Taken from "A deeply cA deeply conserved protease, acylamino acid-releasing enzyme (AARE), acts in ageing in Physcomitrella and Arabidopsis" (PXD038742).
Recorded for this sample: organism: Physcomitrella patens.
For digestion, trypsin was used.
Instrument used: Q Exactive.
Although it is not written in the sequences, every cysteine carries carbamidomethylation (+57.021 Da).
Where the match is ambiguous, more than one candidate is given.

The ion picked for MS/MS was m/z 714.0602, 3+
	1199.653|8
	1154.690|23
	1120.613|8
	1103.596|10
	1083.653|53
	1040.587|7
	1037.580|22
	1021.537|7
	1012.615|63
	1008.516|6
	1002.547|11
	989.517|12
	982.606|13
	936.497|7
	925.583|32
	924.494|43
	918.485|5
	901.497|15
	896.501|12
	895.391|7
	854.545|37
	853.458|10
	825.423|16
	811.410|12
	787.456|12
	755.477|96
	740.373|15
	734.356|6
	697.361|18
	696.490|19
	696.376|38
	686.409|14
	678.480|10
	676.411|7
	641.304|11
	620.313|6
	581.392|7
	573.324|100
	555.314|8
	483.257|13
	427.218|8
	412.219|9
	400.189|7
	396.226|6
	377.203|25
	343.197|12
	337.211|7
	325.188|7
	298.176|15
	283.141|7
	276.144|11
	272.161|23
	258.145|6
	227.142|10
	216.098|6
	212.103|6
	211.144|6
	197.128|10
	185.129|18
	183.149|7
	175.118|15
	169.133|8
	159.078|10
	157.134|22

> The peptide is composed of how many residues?
The peptide has 20 residues.

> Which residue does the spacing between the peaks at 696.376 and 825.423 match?
The interval measures 129.047 and matches glutamate (E), residue mass 129.043.

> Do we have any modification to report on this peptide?
No reportable modification.

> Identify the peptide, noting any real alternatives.
LAGGLFHEVITTNTIPVTEK, 99%

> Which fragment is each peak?
157.134 a2; 185.129 b2; 258.145 y2-H2O; 298.176 internal PVT; 377.203 y3; 427.218 internal PVTE; 555.314 y5-H2O; 573.324 y5; 686.409 y6; 696.376 b7; 787.456 y7; 825.423 b8; 896.501 a9; 901.497 y8; 924.494 b9; 1002.547 y9; 1037.580 b10; 1103.596 y10; 1120.613 b11-H2O; 1199.653 y11-NH3

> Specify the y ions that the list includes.
y3, y5, y6, y7, y8, y9 and y10.

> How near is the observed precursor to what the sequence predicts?
Compared with the calculated m/z (714.0598), the error amounts to +0.6 ppm.